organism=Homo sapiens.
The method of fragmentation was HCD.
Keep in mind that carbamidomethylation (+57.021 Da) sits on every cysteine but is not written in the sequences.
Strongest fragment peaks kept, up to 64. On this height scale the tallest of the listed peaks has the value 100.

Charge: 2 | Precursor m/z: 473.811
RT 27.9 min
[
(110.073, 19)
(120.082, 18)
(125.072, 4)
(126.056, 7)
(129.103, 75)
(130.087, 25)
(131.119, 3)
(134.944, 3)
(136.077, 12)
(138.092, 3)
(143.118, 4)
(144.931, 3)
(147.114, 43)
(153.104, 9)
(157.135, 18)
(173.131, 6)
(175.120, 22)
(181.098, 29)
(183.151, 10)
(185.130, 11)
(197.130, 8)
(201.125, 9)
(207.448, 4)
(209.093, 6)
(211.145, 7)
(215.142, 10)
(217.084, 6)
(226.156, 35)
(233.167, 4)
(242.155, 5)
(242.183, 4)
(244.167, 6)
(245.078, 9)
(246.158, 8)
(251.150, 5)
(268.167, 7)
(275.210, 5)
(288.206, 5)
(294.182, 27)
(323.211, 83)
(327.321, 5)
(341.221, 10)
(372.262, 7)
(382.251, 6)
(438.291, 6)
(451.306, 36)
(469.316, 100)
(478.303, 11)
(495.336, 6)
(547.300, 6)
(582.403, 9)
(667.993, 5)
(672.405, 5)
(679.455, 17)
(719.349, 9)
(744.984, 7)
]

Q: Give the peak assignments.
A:
* 147.114 = y1
* 244.167 = y2
* 341.221 = y3
* 469.316 = y4
* 582.403 = y5
* 679.455 = y6
* 268.167 = b2
* 478.303 = b4
* 129.103 = y1-H2O
* 130.087 = y1-NH3
* 226.156 = y2-H2O
* 323.211 = y3-H2O
* 451.306 = y4-H2O
* 143.118 = a1

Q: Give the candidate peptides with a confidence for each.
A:
#1 (ac)-KPPLKPPK (probable)